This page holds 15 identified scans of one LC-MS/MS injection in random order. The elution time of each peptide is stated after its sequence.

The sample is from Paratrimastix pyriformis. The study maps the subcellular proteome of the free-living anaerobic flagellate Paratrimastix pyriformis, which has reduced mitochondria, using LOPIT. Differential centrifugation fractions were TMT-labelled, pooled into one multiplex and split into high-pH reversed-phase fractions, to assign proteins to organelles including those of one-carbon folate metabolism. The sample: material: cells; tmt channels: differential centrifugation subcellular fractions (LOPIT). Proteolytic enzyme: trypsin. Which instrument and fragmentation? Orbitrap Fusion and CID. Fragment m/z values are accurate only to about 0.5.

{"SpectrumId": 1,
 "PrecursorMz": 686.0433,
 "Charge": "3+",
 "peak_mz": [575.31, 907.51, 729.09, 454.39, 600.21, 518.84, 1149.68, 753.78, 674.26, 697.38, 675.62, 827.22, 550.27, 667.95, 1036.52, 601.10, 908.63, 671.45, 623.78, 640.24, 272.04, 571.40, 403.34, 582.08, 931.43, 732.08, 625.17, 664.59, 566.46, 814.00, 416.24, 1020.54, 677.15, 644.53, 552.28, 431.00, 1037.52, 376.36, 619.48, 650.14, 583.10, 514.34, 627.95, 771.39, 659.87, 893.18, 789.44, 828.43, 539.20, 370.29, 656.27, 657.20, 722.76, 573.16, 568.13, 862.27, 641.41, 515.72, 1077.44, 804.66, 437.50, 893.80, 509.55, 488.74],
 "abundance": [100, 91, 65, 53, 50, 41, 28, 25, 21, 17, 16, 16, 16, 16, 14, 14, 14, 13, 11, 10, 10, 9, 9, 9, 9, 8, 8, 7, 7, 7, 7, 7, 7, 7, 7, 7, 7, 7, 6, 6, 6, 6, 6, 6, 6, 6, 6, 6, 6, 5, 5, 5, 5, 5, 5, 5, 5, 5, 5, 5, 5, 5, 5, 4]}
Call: (tmt)-GEPSPPLELPLFFMPR (firm, 99%)
Annotation:
| m/z | ion |
|---|---|
| 272.04 | y2 |
| 403.34 | y3 |
| 416.24 | b2 |
| 454.39 | y7²⁺ or b7²⁺ |
| 518.84 | b8²⁺ |
| 550.27 | y4 |
| 575.31 | y9²⁺ or b9²⁺ |
| 600.21 | b4 |
| 601.10 | b4 isotope |
| 623.78 | b10²⁺ |
| 671.45 | b11-H2O²⁺ or y11-H2O²⁺ |
| 697.38 | y5 or b5 |
| 729.09 | y12²⁺ |
| 753.78 | b12²⁺ |
| 893.18 | b14²⁺ |
| 907.51 | y7 or b7 |
| 1020.54 | y8 |
| 1036.52 | b8 |
| 1037.52 | b8 isotope |
| 1149.68 | b9 or y9 |
Retention time: 168.7 min

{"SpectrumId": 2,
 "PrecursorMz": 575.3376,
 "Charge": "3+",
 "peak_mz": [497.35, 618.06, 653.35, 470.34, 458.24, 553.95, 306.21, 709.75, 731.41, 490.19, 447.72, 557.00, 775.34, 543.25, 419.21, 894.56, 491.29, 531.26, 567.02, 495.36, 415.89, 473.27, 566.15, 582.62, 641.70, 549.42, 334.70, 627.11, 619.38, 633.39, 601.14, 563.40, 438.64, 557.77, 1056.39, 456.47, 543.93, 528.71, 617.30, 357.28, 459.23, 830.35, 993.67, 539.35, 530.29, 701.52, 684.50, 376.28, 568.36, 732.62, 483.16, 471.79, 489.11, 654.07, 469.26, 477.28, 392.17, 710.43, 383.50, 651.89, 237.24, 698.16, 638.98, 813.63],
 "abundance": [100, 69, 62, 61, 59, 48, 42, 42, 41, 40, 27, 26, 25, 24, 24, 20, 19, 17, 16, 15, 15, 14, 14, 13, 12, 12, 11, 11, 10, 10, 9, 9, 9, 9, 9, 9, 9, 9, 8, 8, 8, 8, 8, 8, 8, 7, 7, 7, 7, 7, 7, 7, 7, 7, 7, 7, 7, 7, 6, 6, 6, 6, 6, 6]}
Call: (tmt)-VEIPPEVLQALMR (firm, 99%)
Annotation:
| m/z | ion |
|---|---|
| 306.21 | y2 |
| 415.89 | y7²⁺ |
| 419.21 | y3 |
| 447.72 | b6²⁺ |
| 458.24 | b2 |
| 459.23 | b2 isotope |
| 473.27 | y4-NH3 |
| 490.19 | y4 |
| 497.35 | b7²⁺ |
| 528.71 | y9²⁺ |
| 543.25 | a3 |
| 553.95 | b8²⁺ |
| 568.36 | y10-H2O²⁺ |
| 618.06 | b9²⁺ |
| 653.35 | b10²⁺ |
| 709.75 | b11²⁺ |
| 731.41 | y6 |
| 775.34 | b12²⁺ |
| 830.35 | y7 |
| 894.56 | b6 |
| 993.67 | b7 |
| 1056.39 | y9 |
Retention time: 156.1 min

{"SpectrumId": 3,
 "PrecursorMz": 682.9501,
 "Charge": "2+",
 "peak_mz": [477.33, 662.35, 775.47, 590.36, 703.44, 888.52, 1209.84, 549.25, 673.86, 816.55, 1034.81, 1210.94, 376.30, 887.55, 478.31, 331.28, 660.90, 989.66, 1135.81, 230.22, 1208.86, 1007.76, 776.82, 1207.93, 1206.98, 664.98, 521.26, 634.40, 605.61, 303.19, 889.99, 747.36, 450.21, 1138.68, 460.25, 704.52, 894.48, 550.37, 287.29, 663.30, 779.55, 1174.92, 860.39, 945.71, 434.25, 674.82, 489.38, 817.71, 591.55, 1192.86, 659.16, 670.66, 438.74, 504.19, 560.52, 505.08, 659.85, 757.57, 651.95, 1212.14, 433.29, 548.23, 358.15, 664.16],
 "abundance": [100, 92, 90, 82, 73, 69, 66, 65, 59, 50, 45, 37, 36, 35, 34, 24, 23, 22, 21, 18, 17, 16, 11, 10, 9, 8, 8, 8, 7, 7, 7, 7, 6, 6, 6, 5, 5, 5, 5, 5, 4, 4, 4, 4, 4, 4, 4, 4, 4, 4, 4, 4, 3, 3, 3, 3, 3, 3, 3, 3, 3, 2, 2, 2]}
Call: (tmt)-TFALLITK(tmt) (firm, 99%)
Annotation:
| m/z | ion |
|---|---|
| 303.19 | a1 |
| 331.28 | b1 |
| 358.15 | y1-H2O |
| 376.30 | y1 |
| 450.21 | a2 |
| 477.33 | y2 |
| 521.26 | a3 |
| 549.25 | b3 |
| 550.37 | b3 isotope |
| 590.36 | y3 |
| 591.55 | y3 isotope |
| 634.40 | a4 |
| 662.35 | b4 |
| 663.30 | b4 isotope |
| 673.86 | precursor-H2O²⁺ |
| 703.44 | y4 |
| 704.52 | y4 isotope |
| 757.57 | b5-H2O |
| 775.47 | b5 |
| 816.55 | y5 |
| 817.71 | y5 isotope |
| 887.55 | y6 |
| 888.52 | b6 |
| 989.66 | b7 |
| 1034.81 | y7 |
Retention time: 125.7 min

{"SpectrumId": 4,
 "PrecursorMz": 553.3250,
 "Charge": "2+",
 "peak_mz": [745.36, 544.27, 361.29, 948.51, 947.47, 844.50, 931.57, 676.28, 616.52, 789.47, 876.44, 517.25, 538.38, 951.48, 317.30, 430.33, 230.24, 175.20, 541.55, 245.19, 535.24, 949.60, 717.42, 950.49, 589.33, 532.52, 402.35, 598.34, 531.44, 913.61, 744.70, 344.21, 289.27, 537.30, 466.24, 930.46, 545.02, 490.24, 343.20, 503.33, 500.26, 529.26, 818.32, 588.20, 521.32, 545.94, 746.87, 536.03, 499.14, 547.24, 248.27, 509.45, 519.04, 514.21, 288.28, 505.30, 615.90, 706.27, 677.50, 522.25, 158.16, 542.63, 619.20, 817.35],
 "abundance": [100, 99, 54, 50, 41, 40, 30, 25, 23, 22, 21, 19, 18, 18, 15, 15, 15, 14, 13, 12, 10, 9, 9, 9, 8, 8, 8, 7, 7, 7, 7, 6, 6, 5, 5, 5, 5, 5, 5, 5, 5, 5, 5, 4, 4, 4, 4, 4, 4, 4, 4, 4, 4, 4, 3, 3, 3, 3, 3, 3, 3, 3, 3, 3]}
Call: (tmt)-SLSLDVSR (firm, 99%)
Annotation:
| m/z | ion |
|---|---|
| 158.16 | y1-NH3 |
| 175.20 | y1 |
| 245.19 | y2-NH3 |
| 289.27 | a1 |
| 317.30 | b1 |
| 343.20 | y3-H2O |
| 344.21 | y3-NH3 |
| 361.29 | y3 |
| 402.35 | a2 |
| 430.33 | b2 |
| 517.25 | b3 |
| 544.27 | precursor-H2O²⁺ |
| 589.33 | y5 |
| 676.28 | y6 |
| 717.42 | a5 |
| 745.36 | b5 |
| 789.47 | y7 |
| 844.50 | b6 |
| 913.61 | b7-H2O |
| 931.57 | b7 |
Retention time: 66.1 min

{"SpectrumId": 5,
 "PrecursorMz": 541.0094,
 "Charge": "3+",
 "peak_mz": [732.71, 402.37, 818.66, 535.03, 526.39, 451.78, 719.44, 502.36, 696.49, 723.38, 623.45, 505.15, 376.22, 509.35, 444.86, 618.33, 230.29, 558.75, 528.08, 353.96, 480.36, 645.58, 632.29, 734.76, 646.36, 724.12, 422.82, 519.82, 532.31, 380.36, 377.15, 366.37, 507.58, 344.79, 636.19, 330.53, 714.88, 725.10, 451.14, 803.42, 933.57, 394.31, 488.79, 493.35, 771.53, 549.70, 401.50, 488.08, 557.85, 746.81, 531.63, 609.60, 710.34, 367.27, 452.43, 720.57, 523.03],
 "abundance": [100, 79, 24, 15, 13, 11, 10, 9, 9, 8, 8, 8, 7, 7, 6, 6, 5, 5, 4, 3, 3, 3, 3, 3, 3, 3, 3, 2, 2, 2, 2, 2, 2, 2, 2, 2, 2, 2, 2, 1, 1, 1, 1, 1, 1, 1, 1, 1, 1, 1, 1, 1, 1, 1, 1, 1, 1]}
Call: (tmt)-TK(tmt)DVTLEK(tmt) (firm, 99%)
Annotation:
| m/z | ion |
|---|---|
| 344.79 | b2²⁺ |
| 376.22 | y1 |
| 377.15 | y1 isotope |
| 402.37 | b3²⁺ |
| 451.78 | b4²⁺ |
| 502.36 | b5²⁺ |
| 505.15 | y2 |
| 535.03 | precursor-H2O³⁺ |
| 558.75 | b6²⁺ |
| 618.33 | y3 |
| 623.45 | b7²⁺ |
| 719.44 | y4 |
| 720.57 | y4 isotope |
| 818.66 | y5 |
Retention time: 67.7 min

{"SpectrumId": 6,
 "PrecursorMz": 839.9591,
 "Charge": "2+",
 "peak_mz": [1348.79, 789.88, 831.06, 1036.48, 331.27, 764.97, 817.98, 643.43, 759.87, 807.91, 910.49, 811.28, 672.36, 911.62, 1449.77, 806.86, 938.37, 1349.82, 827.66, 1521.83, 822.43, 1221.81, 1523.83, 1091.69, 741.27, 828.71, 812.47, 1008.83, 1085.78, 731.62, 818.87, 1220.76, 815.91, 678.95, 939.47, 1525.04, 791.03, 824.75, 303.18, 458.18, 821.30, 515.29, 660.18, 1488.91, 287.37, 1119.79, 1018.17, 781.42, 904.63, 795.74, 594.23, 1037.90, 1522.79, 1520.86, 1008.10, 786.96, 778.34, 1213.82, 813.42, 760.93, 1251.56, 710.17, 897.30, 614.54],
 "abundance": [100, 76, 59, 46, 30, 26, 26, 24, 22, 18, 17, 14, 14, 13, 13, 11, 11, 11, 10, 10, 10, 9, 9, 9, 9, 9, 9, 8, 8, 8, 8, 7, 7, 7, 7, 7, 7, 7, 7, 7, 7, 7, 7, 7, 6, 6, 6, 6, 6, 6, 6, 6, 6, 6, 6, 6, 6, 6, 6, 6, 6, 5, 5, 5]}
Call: (tmt)-TPSQPVVFGASFGR (firm, 99%)
Annotation:
| m/z | ion |
|---|---|
| 303.18 | a1 |
| 331.27 | b1 |
| 515.29 | b3 |
| 594.23 | y6 |
| 643.43 | b4 |
| 741.27 | y7 |
| 811.28 | a6 |
| 821.30 | b6-H2O |
| 822.43 | b6-NH3 or y8-H2O |
| 831.06 | precursor-H2O²⁺ |
| 910.49 | a7 |
| 938.37 | b7 |
| 1036.48 | y10 |
| 1085.78 | b8 |
| 1213.82 | b10 |
| 1251.56 | y12 |
| 1348.79 | y13 |
| 1349.82 | y13 isotope |
Retention time: 103.0 min

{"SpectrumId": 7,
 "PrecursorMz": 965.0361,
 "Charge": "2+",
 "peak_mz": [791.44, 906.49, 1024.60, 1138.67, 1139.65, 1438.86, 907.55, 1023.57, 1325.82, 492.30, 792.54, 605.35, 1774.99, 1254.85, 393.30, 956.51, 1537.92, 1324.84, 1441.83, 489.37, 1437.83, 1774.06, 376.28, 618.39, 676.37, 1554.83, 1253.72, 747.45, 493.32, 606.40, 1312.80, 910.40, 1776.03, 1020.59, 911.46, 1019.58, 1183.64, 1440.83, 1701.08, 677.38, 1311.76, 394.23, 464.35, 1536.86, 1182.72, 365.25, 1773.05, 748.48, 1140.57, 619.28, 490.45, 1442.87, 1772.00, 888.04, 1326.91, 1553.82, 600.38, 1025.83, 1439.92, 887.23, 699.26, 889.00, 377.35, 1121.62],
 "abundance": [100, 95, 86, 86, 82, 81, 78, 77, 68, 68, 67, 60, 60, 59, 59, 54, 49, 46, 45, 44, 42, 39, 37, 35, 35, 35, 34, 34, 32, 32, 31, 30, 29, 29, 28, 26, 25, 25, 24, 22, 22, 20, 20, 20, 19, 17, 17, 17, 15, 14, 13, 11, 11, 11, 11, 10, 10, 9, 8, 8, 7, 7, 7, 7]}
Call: (tmt)-YVLADDLYEELK(tmt) (firm, 99%)
Annotation:
| m/z | ion |
|---|---|
| 365.25 | a1 |
| 376.28 | y1 |
| 377.35 | y1 isotope |
| 393.30 | b1 |
| 394.23 | b1 isotope |
| 464.35 | a2 |
| 489.37 | y2 |
| 490.45 | y2 isotope |
| 492.30 | b2 |
| 600.38 | y3-H2O |
| 605.35 | b3 |
| 606.40 | b3 isotope |
| 618.39 | y3 |
| 619.28 | y3 isotope |
| 676.37 | b4 |
| 747.45 | y4 |
| 748.48 | y4 isotope |
| 791.44 | b5 |
| 906.49 | b6 |
| 910.40 | y5 |
| 956.51 | precursor-H2O²⁺ |
| 1019.58 | b7 |
| 1023.57 | y6 |
| 1121.62 | y7-NH3 |
| 1138.67 | y7 |
| 1182.72 | b8 |
| 1253.72 | y8 |
| 1311.76 | b9 |
| 1324.84 | y9 |
| 1437.83 | y10 |
| 1440.83 | b10 |
| 1536.86 | y11 |
| 1553.82 | b11 |
Retention time: 139.6 min

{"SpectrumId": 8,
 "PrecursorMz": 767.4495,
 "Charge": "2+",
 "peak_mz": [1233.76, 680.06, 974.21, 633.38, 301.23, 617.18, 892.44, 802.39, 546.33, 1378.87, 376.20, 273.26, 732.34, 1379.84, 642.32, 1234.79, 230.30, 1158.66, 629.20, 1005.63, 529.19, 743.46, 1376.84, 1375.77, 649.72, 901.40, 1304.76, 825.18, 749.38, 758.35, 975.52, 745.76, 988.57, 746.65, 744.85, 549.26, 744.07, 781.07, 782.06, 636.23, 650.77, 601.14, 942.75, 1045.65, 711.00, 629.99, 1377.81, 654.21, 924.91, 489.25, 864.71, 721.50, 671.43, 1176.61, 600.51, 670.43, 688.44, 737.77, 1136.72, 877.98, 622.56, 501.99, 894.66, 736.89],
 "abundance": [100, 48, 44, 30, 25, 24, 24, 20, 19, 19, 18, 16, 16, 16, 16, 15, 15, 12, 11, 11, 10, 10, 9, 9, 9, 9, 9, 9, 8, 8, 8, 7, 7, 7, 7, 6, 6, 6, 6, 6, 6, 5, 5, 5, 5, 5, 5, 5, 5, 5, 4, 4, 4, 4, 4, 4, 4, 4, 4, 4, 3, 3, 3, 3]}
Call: (tmt)-APMLC(cam)VSGLK(tmt) (firm, 99%)
Annotation:
| m/z | ion |
|---|---|
| 273.26 | a1 |
| 301.23 | b1 |
| 376.20 | y1 |
| 489.25 | y2 |
| 529.19 | b3 |
| 546.33 | y3 |
| 617.18 | y9²⁺ |
| 633.38 | y4 |
| 642.32 | b4 |
| 732.34 | y5 |
| 758.35 | precursor-H2O²⁺ |
| 802.39 | b5 |
| 892.44 | y6 |
| 901.40 | b6 |
| 1005.63 | y7 |
| 1136.72 | y8 |
| 1158.66 | b9 |
| 1233.76 | y9 |
| 1234.79 | y9 isotope |
Retention time: 108.4 min

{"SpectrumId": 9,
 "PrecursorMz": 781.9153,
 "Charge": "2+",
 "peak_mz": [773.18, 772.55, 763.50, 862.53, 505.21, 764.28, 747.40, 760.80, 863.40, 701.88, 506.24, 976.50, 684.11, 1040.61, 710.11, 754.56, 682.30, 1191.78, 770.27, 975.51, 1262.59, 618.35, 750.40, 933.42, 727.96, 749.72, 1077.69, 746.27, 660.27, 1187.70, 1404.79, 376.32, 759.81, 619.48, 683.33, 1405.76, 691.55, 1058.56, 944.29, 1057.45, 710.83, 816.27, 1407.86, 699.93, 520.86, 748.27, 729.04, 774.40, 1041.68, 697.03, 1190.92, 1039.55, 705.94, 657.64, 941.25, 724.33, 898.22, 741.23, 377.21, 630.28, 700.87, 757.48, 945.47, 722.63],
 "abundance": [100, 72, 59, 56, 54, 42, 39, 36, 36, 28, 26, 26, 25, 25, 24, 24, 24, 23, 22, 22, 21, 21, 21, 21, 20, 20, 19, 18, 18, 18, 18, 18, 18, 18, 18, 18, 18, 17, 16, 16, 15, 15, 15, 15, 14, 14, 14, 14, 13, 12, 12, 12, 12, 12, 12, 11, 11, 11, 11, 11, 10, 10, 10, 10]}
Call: (tmt)-AAEEELSVASTAR (firm, 99%)
Annotation:
| m/z | ion |
|---|---|
| 505.21 | y5 |
| 630.28 | b4 |
| 741.23 | b5-H2O |
| 773.18 | precursor-H2O²⁺ |
| 933.42 | y9 |
| 1040.61 | b8-H2O |
| 1041.68 | b8-H2O isotope |
| 1058.56 | b8 |
| 1262.59 | y12 |
Retention time: 72.5 min

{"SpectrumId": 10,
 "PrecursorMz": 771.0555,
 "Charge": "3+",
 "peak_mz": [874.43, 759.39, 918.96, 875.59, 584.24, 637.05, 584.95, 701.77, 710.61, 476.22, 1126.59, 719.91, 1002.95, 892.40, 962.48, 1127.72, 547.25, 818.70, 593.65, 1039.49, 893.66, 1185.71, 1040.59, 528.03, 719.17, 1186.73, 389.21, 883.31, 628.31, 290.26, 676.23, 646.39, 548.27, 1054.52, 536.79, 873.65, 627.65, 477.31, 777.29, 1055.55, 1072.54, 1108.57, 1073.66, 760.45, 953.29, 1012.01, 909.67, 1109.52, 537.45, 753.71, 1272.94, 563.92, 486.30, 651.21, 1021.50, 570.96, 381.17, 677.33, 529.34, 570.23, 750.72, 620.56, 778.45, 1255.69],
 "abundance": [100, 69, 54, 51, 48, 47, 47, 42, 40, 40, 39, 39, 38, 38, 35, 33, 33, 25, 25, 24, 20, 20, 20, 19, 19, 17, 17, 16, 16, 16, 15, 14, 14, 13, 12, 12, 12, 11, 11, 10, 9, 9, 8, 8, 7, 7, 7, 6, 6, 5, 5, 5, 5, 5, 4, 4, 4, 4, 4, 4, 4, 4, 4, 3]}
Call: (tmt)-VSTELDPTLSFDTEASVDR (firm, 99%)
Annotation:
| m/z | ion |
|---|---|
| 290.26 | y2 |
| 389.21 | y3 |
| 476.22 | y4 |
| 477.31 | y4 isotope |
| 486.30 | b7²⁺ |
| 529.34 | y5-H2O |
| 536.79 | b8²⁺ |
| 547.25 | y5 |
| 548.27 | y5 isotope |
| 563.92 | y10²⁺ |
| 584.24 | b9-H2O²⁺ |
| 593.65 | b9²⁺ |
| 620.56 | y11²⁺ |
| 637.05 | b10²⁺ |
| 646.39 | b4 |
| 676.23 | y6 |
| 677.33 | y6 isotope |
| 710.61 | b11²⁺ |
| 719.17 | y13²⁺ |
| 759.39 | b5 |
| 760.45 | b5 isotope |
| 777.29 | y7 |
| 778.45 | y7 isotope |
| 818.70 | b13²⁺ |
| 874.43 | b6 |
| 875.59 | b6 isotope |
| 883.31 | b14²⁺ |
| 892.40 | y8 |
| 909.67 | b15-H2O²⁺ |
| 1021.50 | y9-H2O |
| 1039.49 | y9 |
| 1040.59 | y9 isotope |
| 1054.52 | b8-H2O |
| 1055.55 | b8-H2O isotope |
| 1072.54 | b8 |
| 1126.59 | y10 |
| 1127.72 | y10 isotope |
| 1185.71 | b9 |
| 1186.73 | b9 isotope |
Retention time: 124.4 min

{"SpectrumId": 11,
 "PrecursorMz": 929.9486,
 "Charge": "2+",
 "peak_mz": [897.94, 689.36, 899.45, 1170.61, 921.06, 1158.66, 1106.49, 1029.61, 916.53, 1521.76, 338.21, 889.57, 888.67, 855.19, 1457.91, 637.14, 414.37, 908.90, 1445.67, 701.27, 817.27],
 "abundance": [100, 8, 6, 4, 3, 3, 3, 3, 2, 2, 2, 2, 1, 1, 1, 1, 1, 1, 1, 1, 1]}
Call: (tmt)-ALC(cam)DQVIEM(ox)SEYR (firm, 99%)
Annotation:
| m/z | ion |
|---|---|
| 338.21 | y2 |
| 414.37 | b2 |
| 689.36 | b4 |
| 701.27 | y5 |
| 899.45 | b6-NH3 |
| 916.53 | b6 |
| 921.06 | precursor-H2O²⁺ |
| 1029.61 | b7 |
| 1158.66 | b8 |
| 1170.61 | y9 |
| 1445.67 | y11 |
| 1521.76 | b11 |
Retention time: 90.9 min

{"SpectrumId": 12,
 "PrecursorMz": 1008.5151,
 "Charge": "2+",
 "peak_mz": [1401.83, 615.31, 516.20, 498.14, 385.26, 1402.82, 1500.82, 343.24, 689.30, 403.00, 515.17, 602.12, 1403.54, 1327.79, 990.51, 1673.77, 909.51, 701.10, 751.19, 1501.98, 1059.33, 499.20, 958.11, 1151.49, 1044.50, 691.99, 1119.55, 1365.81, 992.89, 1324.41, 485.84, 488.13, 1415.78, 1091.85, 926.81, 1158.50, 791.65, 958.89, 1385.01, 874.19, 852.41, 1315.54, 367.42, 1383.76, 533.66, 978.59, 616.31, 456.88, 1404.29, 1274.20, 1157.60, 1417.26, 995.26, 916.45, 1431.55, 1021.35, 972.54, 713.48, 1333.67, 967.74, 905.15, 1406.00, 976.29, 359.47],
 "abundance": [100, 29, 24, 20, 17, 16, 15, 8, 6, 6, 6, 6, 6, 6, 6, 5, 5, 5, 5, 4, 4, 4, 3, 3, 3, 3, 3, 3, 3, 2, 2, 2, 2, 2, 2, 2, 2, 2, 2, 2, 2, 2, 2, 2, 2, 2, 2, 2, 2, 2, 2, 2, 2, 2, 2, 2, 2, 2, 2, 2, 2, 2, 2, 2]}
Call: (ac)-MQTLVPFLQNLSSGDPAR (firm, 99%)
Annotation:
| m/z | ion |
|---|---|
| 343.24 | y3 |
| 385.26 | b3-H2O |
| 498.14 | b4-H2O or y5-NH3 |
| 515.17 | y5 |
| 516.20 | b4 |
| 615.31 | b5 |
| 616.31 | b5 isotope |
| 689.30 | y7 |
| 972.54 | b8 |
| 1044.50 | y10 |
| 1327.79 | b11 |
| 1383.76 | y13-H2O |
| 1401.83 | y13 |
| 1402.82 | y13 isotope |
| 1500.82 | y14 |
| 1501.98 | y14 isotope |
| 1673.77 | b15 |
Retention time: 188.4 min

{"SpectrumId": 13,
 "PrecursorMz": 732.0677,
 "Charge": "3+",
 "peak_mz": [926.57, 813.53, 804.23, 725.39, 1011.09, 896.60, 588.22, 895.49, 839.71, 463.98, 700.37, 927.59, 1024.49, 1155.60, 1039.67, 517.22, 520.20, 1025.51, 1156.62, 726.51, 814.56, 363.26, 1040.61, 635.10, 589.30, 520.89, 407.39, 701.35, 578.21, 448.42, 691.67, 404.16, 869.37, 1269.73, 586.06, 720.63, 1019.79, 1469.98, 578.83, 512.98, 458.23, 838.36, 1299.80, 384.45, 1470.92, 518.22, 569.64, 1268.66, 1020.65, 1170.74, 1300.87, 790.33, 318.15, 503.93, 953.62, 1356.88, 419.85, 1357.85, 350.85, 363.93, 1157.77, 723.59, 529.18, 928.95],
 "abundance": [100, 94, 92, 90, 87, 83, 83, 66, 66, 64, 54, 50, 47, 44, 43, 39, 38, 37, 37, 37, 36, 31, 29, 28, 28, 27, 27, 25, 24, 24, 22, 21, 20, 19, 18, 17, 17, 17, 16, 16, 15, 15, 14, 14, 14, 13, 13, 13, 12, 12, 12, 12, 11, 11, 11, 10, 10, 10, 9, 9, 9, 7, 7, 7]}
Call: (tmt)-LDANGILIMEGIHAINDR (firm, 99%)
Annotation:
| m/z | ion |
|---|---|
| 350.85 | b5²⁺ |
| 363.26 | y6²⁺ |
| 404.16 | y3 |
| 407.39 | b6²⁺ |
| 419.85 | y7²⁺ |
| 448.42 | y8²⁺ |
| 458.23 | b2 |
| 463.98 | b7²⁺ |
| 503.93 | y9-H2O²⁺ |
| 512.98 | y9²⁺ |
| 517.22 | y4 |
| 518.22 | y4 isotope |
| 529.18 | b3 |
| 578.21 | y10²⁺ |
| 586.06 | b9²⁺ |
| 588.22 | y5 |
| 589.30 | y5 isotope |
| 635.10 | y11²⁺ |
| 691.67 | y12²⁺ |
| 700.37 | b5 |
| 701.35 | b5 isotope |
| 725.39 | y6 |
| 726.51 | y6 isotope |
| 804.23 | b13²⁺ |
| 813.53 | b6 |
| 814.56 | b6 isotope |
| 838.36 | y7 |
| 839.71 | b14²⁺ |
| 869.37 | y16²⁺ |
| 895.49 | y8 |
| 926.57 | b7 or y17²⁺ |
| 1024.49 | y9 |
| 1025.51 | y9 isotope |
| 1039.67 | b8 |
| 1040.61 | b8 isotope |
| 1155.60 | y10 |
| 1156.62 | y10 isotope |
| 1170.74 | b9 |
| 1268.66 | y11 |
| 1299.80 | b10 |
| 1300.87 | b10 isotope |
| 1356.88 | b11 |
| 1357.85 | b11 isotope |
| 1469.98 | b12 |
| 1470.92 | b12 isotope |
Retention time: 135.9 min

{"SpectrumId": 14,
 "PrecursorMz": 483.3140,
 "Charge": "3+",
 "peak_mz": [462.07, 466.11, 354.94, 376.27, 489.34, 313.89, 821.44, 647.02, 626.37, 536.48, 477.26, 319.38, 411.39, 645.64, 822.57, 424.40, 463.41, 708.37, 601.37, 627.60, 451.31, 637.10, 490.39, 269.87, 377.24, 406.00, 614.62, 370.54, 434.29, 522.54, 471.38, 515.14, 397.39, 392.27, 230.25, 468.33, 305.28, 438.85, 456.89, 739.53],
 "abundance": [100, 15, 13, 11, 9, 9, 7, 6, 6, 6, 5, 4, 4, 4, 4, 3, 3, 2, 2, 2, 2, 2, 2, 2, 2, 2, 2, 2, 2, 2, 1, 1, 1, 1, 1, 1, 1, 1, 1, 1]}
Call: (tmt)-M(ox)LK(tmt)PGAK(tmt) (good, 95%)
Annotation:
| m/z | ion |
|---|---|
| 376.27 | y1 |
| 424.40 | b3²⁺ |
| 462.07 | a2 |
| 536.48 | y6²⁺ |
| 601.37 | y4 |
Retention time: 53.4 min

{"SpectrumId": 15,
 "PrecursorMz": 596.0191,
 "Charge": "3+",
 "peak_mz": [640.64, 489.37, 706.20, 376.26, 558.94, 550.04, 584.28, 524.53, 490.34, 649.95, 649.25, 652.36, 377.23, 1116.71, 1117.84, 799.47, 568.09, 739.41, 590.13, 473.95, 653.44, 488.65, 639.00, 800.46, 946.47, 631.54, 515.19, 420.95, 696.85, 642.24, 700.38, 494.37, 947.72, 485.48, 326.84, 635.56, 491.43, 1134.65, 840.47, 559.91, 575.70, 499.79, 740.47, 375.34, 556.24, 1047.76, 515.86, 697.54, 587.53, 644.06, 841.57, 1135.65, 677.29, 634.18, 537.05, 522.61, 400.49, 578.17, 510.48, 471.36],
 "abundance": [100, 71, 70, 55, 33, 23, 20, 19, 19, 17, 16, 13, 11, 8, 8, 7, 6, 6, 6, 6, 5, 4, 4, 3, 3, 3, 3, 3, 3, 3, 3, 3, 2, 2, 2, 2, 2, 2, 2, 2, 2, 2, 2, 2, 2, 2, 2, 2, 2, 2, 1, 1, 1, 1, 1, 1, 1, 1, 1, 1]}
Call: (tmt)-LIDEVFTSYLK(tmt) (firm, 99%)
Annotation:
| m/z | ion |
|---|---|
| 326.84 | y3²⁺ |
| 376.26 | y1 |
| 377.23 | y1 isotope |
| 420.95 | y5²⁺ |
| 473.95 | b6²⁺ |
| 489.37 | y2 |
| 490.34 | y2 isotope |
| 494.37 | y6²⁺ |
| 524.53 | b7²⁺ |
| 558.94 | b8-H2O²⁺ |
| 640.64 | b9-H2O²⁺ |
| 649.25 | b9²⁺ |
| 652.36 | y3 |
| 653.44 | y3 isotope |
| 696.85 | b10-H2O²⁺ |
| 700.38 | b4 |
| 706.20 | b10²⁺ |
| 739.41 | y4 |
| 740.47 | y4 isotope |
| 799.47 | b5 |
| 800.46 | b5 isotope |
| 840.47 | y5 |
| 946.47 | b6 |
| 1134.65 | b8 |
| 1135.65 | b8 isotope |
Retention time: 151.1 min